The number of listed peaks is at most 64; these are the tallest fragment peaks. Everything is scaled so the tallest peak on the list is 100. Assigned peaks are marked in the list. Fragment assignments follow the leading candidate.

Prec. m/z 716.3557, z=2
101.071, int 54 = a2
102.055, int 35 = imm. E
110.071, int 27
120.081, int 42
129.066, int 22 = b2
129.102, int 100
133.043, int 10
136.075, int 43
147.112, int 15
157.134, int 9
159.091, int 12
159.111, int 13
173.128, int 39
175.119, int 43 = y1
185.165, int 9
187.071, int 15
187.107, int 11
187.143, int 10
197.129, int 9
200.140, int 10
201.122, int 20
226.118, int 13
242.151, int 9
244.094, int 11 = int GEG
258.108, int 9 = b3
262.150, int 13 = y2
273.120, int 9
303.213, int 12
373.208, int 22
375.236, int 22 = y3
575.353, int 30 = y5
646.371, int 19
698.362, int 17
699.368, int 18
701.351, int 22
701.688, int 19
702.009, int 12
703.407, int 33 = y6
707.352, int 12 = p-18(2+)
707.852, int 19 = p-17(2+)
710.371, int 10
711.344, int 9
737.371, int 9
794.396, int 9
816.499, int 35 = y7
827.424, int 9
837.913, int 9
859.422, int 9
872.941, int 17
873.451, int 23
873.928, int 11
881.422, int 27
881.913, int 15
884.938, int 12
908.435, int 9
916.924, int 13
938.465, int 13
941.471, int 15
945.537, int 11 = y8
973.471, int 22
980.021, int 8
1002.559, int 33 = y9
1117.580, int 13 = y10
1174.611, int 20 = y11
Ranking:
#1 AGEGDGELQSILSR [secure, 99%]
Modifications: none | Molecular formula: C58H98N18O24 | Theoretical neutral mass: 1430.7001 Da | Mass error: -2.3 ppm | Measured neutral mass: 1430.697 Da | Order not fixed by the main ion series: A1-G2, S10-I11

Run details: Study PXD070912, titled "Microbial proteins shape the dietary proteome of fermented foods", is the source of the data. Sample conditions: material: tempeh; extract: SDS lysate, S-Trap tryptic peptides. Enzymatic digestion was performed using trypsin. These are HCD spectra acquired on Orbitrap Exploris 480.